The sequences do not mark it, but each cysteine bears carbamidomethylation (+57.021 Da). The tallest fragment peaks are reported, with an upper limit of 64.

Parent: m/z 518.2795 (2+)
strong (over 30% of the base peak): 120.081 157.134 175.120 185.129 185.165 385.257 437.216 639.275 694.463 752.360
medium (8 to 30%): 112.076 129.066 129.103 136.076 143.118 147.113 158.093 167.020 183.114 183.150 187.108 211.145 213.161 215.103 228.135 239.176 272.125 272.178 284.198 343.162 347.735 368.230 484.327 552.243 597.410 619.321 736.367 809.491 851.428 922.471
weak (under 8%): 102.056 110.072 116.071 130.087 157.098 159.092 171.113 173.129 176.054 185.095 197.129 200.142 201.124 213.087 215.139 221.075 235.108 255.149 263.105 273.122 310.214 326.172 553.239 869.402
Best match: LAVISN(+0.98)FDR
Chance of being right: 0.99
PTMs: deamidation on N6; Calculated mass: 1034.5397 Da; Bonds covered: 7 of 8; Protein: Haloacid dehalogenase-like hydrolase domain-containing protein 3 (HDHD3, Q9BSH5); Residues: 131-139; Organism: Homo sapiens; Neutral mass: 1034.544 Da
Matched peaks: b2 (185.13), y5 (639.28), y3 (437.22), y1 (175.12), a2 (157.13), y6 (752.36), VI-CO internal (185.17), immonium F (120.08), b3 (284.20), y7 (851.43), y4 (552.24), y8 (922.47), VI internal (213.16), IS-H2O internal (183.11), AV-CO internal (143.12), y1-NH3 (158.09), IS internal (201.12), y2-NH3 (273.12), IS-CO internal (173.13), AV internal (171.11), N(+0.98)F-CO internal (235.11), N(+0.98)F internal (263.11)

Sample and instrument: Biological source: Homo sapiens. Experimental condition: method: Q Exactive, LC-MS/MS. The proteins had been digested by trypsin. MS2 fragmentation method: HCD.